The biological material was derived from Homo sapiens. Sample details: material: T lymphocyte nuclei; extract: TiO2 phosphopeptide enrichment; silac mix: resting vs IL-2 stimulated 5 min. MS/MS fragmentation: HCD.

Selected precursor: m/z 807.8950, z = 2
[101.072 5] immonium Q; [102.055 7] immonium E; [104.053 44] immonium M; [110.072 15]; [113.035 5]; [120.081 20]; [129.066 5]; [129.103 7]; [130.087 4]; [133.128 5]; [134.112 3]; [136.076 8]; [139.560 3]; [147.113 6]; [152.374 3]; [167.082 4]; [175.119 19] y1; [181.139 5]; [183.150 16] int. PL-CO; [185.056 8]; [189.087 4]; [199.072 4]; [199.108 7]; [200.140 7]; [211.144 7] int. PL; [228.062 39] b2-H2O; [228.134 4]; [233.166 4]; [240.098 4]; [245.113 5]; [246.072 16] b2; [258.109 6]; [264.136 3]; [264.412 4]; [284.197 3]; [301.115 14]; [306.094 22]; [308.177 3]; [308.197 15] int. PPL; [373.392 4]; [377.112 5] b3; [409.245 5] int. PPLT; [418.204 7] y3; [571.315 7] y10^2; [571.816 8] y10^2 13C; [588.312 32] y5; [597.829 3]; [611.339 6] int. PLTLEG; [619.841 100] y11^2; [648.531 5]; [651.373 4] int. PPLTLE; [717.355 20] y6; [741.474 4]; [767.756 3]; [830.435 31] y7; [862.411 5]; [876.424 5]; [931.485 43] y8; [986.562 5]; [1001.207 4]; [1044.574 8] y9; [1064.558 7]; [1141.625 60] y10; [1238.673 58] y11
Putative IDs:
1. [+43.0058]-SDMPPLTLEGIQDR (confidence 99%)
Modifications: carbamylation on the N-terminus
Molecular formula: C67H111N19O25S
Theoretical neutral mass: 1613.7719 Da
Intensity explained: 70%
Backbone bonds with an ion: 10 of 13
Residues the ladder does not order: S1-D2, G10-I11, Q12-D13